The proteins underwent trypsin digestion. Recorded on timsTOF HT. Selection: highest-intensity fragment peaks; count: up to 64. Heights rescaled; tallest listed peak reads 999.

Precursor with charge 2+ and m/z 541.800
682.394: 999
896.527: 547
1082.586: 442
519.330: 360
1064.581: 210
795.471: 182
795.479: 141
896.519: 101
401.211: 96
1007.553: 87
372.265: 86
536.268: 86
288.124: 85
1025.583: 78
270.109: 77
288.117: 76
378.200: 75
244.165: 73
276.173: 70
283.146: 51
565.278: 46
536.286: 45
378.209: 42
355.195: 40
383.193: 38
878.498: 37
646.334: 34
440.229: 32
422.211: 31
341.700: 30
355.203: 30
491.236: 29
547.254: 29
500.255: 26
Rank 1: GETLYFKPK 99%
PTMs: none
Formula: C52H79N11O14
Calculated mass: 1081.5808 Da
Share of listed intensity explained: 73%
Cleavages seen: 7 of 8
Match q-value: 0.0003
Ion assignments: [(244.165, "y2"), (372.265, "y3"), (519.330, "y4"), (682.394, "y5"), (341.700, "y5(2+)"), (795.479, "y6"), (896.527, "y7"), (1025.583, "y8"), (288.117, "b3"), (1007.553, "y8-18"), (270.109, "b3-18"), (383.193, "b4-18"), (1082.586, "parent"), (276.173, "internal-FK"), (378.200, "internal-TLY"), (536.286, "internal-YFKP")]